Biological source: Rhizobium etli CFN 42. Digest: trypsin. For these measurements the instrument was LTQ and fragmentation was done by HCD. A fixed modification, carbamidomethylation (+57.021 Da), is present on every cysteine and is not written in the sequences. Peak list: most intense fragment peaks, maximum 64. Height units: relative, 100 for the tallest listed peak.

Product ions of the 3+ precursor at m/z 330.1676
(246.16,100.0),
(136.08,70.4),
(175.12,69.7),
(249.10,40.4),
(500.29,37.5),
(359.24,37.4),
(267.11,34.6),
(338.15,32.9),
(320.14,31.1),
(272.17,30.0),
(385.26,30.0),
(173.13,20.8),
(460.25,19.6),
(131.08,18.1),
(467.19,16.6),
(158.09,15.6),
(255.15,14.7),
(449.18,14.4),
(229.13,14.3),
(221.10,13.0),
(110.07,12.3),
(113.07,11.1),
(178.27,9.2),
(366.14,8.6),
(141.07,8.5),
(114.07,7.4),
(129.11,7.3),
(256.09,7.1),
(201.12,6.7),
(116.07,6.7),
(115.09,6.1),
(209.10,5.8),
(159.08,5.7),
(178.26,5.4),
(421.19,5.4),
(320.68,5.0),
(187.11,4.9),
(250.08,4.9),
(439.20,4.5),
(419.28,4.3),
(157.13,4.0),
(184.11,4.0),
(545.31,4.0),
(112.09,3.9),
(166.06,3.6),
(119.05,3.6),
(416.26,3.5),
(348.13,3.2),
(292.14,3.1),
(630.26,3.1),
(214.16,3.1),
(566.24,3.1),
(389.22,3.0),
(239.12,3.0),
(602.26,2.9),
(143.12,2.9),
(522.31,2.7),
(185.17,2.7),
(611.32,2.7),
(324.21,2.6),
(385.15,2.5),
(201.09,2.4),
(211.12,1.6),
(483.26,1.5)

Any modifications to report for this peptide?
No.

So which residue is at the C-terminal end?
Arginine, i.e. R.

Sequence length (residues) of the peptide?
A total of 8 residues.

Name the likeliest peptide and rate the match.
EHAEYLAR
Certainty: very strong

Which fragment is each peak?
246.16: y2, 136.08: Y immonium, 175.12: y1, 249.10: b2-H2O, 359.24: y3, 267.11: b2, 338.15: b3, 320.14: b3-H2O, 467.19: b4, 158.09: y1-NH3, 449.18: b4-H2O, 229.13: y2-NH3, 110.07: H immonium, 209.10: int(HA), 439.20: a4, 112.09: R-NH3 immonium, 630.26: b5, 239.12: a2, 602.26: a5, 522.31: y4, 201.09: int(AE)

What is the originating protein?
Peroxidase protein (RHE_CH01162, Q2KB19), residues 223 to 230.